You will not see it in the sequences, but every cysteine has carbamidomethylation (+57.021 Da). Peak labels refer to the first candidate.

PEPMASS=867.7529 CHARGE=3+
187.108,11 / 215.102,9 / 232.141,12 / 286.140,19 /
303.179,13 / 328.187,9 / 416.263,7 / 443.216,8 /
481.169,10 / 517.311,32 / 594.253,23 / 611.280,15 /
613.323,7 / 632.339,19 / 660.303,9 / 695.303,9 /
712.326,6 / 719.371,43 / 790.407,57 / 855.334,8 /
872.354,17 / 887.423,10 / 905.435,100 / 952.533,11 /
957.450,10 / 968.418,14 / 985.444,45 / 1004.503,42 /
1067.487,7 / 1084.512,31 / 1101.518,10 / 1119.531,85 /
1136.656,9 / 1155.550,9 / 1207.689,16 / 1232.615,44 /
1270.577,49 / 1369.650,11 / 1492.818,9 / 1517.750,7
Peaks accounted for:
  187.108 int. DV-CO
  215.102 int. DV
  232.141 y2
  286.140 int. VAD
  303.179 y3
  328.187 int. DVL
  416.263 y4
  443.216 int. DVLD
  481.169 b6-NH3
  517.311 y5
  594.253 b7-NH3
  611.280 b7
  632.339 y6
  695.303 b8-NH3
  712.326 b8
  719.371 y7
  790.407 y8
  855.334 b9-NH3
  872.354 b9
  887.423 y9-H2O
  905.435 y9
  957.450 a10
  968.418 b10-NH3
  985.444 b10
  1004.503 y10
  1067.487 b11-NH3
  1084.512 b11
  1101.518 y11-H2O
  1119.531 y11
  1155.550 b12
  1232.615 y12
  1270.577 b13
  1369.650 b14
  1517.750 y15
Top hit: GGGPDNITCIVADVLDVDASDTLAGR
P(correct): 99%
Modified residues: only the fixed ones
Molecular formula: C107H177N31O42S
Calculated mass: 2600.2388 Da
Precursor error: -0.7 ppm
Matched intensity: 93%
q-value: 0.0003

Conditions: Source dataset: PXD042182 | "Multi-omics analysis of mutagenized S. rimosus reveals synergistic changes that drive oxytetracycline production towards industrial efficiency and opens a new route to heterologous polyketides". Source species: Streptomyces rimosus subsp. rimosus. Conditions of this sample: material: cells. The enzyme used for digestion was trypsin. Instrument: Q Exactive HF. Fragment m/z values are singly charged equivalents where a charge could be assigned, and as recorded otherwise.